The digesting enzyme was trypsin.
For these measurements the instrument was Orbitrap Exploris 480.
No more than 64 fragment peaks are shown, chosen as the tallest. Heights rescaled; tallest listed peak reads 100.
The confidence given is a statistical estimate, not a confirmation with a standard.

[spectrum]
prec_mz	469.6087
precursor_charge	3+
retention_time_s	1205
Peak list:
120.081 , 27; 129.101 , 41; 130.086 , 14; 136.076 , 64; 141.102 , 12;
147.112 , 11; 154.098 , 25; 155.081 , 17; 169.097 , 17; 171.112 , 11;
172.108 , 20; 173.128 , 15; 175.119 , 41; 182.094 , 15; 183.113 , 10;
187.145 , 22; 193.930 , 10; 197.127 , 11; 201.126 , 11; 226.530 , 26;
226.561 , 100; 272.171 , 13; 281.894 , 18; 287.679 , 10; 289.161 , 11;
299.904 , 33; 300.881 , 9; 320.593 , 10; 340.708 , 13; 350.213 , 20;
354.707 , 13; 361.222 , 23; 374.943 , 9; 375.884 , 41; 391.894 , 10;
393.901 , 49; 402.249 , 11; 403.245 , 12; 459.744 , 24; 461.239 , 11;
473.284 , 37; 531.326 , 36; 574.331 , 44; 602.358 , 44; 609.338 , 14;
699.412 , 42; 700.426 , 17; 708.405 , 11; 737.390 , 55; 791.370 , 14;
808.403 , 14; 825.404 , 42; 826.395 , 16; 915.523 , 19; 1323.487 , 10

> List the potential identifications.
TLKHEVPAAVSVR
How sure: near certain

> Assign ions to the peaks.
{"175.12": "y1 +R", "361.22": "y3 +SV", "531.33": "y5 +AV", "602.36": "y6 +A", "699.41": "y7 +P", "350.21": "y7^2", "609.34": "b5", "708.41": "b6 +V", "354.71": "b6^2", "172.11": "y3-H2O^2", "197.13": "b2-H2O", "187.15": "a2"}

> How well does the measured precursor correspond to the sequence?
Error in ppm: +0.1 (calculated m/z 469.6087).